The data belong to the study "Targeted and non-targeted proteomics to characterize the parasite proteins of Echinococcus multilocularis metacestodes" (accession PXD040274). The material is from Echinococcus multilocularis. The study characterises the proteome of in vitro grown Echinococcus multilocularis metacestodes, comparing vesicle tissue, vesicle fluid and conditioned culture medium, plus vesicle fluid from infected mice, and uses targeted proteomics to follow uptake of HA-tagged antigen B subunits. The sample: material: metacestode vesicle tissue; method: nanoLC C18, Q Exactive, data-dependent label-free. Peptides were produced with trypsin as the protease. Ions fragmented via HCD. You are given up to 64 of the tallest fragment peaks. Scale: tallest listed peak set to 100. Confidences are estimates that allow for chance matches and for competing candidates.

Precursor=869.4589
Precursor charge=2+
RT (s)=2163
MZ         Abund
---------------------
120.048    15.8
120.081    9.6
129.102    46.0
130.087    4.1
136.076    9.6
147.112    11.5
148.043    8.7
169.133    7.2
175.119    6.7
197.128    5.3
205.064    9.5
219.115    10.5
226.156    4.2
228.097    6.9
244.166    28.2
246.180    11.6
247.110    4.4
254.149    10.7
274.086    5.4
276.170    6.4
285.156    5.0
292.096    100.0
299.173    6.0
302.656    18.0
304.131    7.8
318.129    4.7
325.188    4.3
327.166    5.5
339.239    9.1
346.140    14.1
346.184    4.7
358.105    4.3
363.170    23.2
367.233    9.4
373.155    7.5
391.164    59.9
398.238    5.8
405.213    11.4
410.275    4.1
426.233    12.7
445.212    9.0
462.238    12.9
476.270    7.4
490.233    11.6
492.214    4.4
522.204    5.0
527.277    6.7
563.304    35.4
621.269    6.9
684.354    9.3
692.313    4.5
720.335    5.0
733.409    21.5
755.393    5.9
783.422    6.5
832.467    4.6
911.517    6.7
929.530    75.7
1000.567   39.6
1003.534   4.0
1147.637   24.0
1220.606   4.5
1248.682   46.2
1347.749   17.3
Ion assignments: 147.112: y1 +K | 246.180: y2 +V | 476.270: y4 +TE | 563.304: y5 +S | 733.409: y7 +GI | 929.530: y9 +PV | 1000.567: y10 +A | 1147.637: y11 +F | 1248.682: y12 +T | 1347.749: y13 +V | 292.096: b3 +SGM[Oxidation] | 391.164: b4 +V | 490.233: b5 +V | 129.102: y1-H2O | 130.087: y1-NH3 | 911.517: y9-H2O | 228.097: b3-CH4SO | 274.086: b3-H2O | 327.166: b4-CH4SO | 373.155: b4-H2O | 426.233: b5-CH4SO | 720.335: b7-H2O | 363.170: a4 | 462.238: a5 | 169.133: internal-PV-CO | 197.128: internal-PV | 205.064: internal-GM[Oxidation] | 219.115: internal-M[Oxidation]V-CO | 247.110: internal-M[Oxidation]V | 254.149: internal-PVG | 304.131: internal-GM[Oxidation]V | 318.129: internal-STE | 325.188: internal-APVG | 367.233: internal-PVGI | 120.081: imm(F)
Top hit: SGM[Oxidation]VVTFAPVGISTEVK 99%
Mods: oxidation on M3 | Formula: C77H128N18O25S | Calculated mass: 1736.9019 Da | Error: +0.8 ppm | Matched intensity: 74% | Cleavages seen: 11 of 16